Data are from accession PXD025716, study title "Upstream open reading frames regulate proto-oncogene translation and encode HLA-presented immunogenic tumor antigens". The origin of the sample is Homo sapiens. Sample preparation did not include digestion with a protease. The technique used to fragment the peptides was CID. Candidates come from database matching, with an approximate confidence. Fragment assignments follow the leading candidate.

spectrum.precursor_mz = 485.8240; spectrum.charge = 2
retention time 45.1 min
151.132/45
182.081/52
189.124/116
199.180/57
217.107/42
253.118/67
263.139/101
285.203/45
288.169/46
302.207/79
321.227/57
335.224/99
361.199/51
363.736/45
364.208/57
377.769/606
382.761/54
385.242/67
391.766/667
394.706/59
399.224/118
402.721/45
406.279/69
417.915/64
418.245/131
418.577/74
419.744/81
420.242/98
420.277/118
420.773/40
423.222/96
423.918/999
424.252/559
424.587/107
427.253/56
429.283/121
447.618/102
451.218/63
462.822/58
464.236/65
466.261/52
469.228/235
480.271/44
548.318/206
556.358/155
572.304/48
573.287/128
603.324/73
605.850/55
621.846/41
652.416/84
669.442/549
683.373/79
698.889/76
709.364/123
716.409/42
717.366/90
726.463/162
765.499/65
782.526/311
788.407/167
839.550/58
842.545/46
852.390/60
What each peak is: 189.124 = y2 +GL | 302.207 = y3 +I | 842.545 = y8 | 285.203 = b2 +KR | 556.358 = b5 +TGL | 669.442 = b6 +L | 335.224 = b6(2+) | 782.526 = b7 +I | 391.766 = b7(2+) | 839.550 = b8 +G | 420.277 = b8(2+) | 652.416 = b6-NH3 | 765.499 = b7-NH3 | 382.761 = b7-H2O(2+) | 385.242 = internal TGLL
Possible peptides: {"KRTGLLIGL": "99%"}
Mods: none; Molecular formula: C44H83N13O11; Mass error: -0.1 ppm; Share of listed intensity explained: 30%; Bond coverage: 6 of 8; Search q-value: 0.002; Protein's organism: Homo sapiens; Observed mass: 969.633 Da